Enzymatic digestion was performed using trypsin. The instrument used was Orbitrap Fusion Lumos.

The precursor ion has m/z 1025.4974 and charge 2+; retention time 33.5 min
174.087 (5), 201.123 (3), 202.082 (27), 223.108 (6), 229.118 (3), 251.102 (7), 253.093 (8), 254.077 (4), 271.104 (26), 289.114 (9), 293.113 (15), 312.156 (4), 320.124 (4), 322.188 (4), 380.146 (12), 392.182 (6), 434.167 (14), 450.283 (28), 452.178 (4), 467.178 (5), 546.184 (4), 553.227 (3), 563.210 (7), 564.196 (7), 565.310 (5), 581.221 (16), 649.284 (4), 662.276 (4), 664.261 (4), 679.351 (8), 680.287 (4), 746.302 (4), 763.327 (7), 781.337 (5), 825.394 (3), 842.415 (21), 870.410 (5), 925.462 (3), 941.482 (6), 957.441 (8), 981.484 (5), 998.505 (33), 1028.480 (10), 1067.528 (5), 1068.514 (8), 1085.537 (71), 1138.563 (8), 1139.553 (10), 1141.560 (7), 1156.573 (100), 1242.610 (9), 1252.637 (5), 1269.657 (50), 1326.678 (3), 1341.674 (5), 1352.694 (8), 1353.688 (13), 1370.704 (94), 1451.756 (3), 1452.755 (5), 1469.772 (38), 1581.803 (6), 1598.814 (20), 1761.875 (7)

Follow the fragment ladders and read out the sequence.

For precursor m/z 1025.4974 and charge 2+: neutral mass 2048.980 Da.

y series (read from the C-terminus; start 19.018, water plus a proton):
y? 450.283: +431.265 = a stretch that the mass alone does not identify
y? 565.310: +115.027 = D
y? 679.351: +114.041 = N
y? 842.415: +163.064 = Y
y? 941.482: +99.067 = V
y? 998.505: +57.023 = G
y? 1085.537: +87.032 = S
y? 1156.573: +71.036 = A
y? 1269.657: +113.084 = L/I
y? 1370.704: +101.047 = T
y? 1469.772: +99.068 = V
y? 1598.814: +129.042 = E
y? 1761.875: +163.061 = Y
Last y ion to MH+: 288.11 = a gap that fits C(+57.02) + K (order open)

The b series goes from the N-terminus, and its starting value is a proton (1.007):
b2 202.082: +201.075 = a gap that fits N + S (order open)
b3 289.114: +87.032 = S
b4 452.178: +163.064 = Y
b5 581.221: +129.043 = E
b6 680.287: +99.066 = V
b7 781.337: +101.050 = T

That gives {201.075}SYEVTLASGVYND{431.265}; these steps do not settle the rest. Any L could be I.

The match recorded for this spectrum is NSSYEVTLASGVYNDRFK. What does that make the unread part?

201.075 = NS (calculated 201.075)
431.265 = RFK (calculated 431.264)
The whole peptide comes to 2048.980 Da, against 2048.980 measured.

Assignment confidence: 99%
Ion assignments: 174.09 a2, 201.12 internal VT, 202.08 b2, 223.11 internal SY-CO, 229.12 internal EV, 251.10 internal SY, 271.10 b3-H2O, 289.11 b3, 293.11 internal YE, 380.15 internal SYE, 392.18 internal YEV, 434.17 b4-H2O, 450.28 y3, 452.18 b4, 467.18 internal SSYE, 553.23 a5, 563.21 b5-H2O, 564.20 b5-NH3, 565.31 y4, 581.22 b5, 662.28 b6-H2O, 679.35 y5, 680.29 b6, 763.33 b7-H2O, 781.34 b7, 825.39 y6-NH3, 842.42 y6, 941.48 y7, 981.48 y8-NH3, 998.51 y8, 1067.53 y9-H2O, 1068.51 y9-NH3, 1085.54 y9, 1138.56 y10-H2O, 1139.55 y10-NH3, 1156.57 y10, 1252.64 y11-NH3, 1269.66 y11, 1352.69 y12-H2O, 1353.69 y12-NH3, 1370.70 y12, 1451.76 y13-H2O, 1452.76 y13-NH3, 1469.77 y13, 1581.80 y14-NH3, 1598.81 y14, 1761.88 y15